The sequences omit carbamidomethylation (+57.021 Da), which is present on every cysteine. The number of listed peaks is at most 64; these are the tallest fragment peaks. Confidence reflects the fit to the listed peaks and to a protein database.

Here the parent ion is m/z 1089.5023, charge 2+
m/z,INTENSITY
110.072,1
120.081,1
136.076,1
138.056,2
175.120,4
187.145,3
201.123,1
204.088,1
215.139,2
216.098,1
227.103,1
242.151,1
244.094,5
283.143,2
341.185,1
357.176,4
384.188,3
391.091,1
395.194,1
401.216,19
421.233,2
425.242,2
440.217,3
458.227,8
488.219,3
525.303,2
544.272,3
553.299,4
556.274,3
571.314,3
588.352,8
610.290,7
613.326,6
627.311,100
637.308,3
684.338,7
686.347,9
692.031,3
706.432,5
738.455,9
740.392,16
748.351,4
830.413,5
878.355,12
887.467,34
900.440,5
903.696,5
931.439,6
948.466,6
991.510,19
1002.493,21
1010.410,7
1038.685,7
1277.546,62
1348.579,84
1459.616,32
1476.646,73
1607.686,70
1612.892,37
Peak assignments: 627.31 is y5 | 1348.58 is y11 | 1476.65 is y12 | 1607.69 is y13 | 1277.55 is y10 | 887.47 is y7 | 1459.62 is y12-NH3 | 1002.49 is y8 | 401.22 is y3 | 740.39 is y6 | 458.23 is b4 | 684.34 is b6-H2O | 610.29 is y5-NH3 | 244.09 is int. QD | 830.41 is b7 | 357.18 is int. IQD | 553.30 is b5-H2O | 175.12 is y1 | 187.15 is a2 | 488.22 is int. QDLM | 384.19 is y3-NH3 | 571.31 is b5 | 440.22 is b4-H2O | 215.14 is b2 | 391.09 is int. CDD | 216.10 is int. QD-CO | 227.10 is int. PE | 242.15 is int. IQ | 120.08 is Imm-F
Assignment: TIQDLMQACDDFIPEPER
ID confidence: 0.99
Could also be: -
Molecular formula: C92H144N24O33S2
Calculated monoisotopic mass: 2176.9769 Da
Precursor error: +6.0 ppm
Share of listed intensity explained: 77%
Bonds covered: 12 of 17
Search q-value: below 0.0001
Protein's organism: Toxoplasma gondii
Precursor neutral mass: 2176.990 Da
Residues whose order the peaks leave open: T1-I2, Q3-D4, C9-D10, P14-E15, P16-E17

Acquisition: Species listed for the study: Homo sapiens and Toxoplasma gondii RH. Infected human fibroblasts were lysed in cell lysis buffer. Proteins were stacked on a NuPAGE gel and digested in-gel with trypsin. NanoLC-MS/MS used a 200 cm µPAC column, a 360-min gradient and a Q Exactive HF. Conditions of this sample: strain: RH AP2XII-1 mAID / AP2XI-2 mAID; material: infected human foreskin fibroblast cells; genotype: AP2XII-1 and AP2XI-2 conditional double knockdown (auxin-inducible degron); treatment: indole-3-acetic acid (AP2 depletion); time: 48 h; medium: DMEM with 10% fetal bovine serum. The proteins had been digested by trypsin. Analysis was carried out on Q Exactive HF.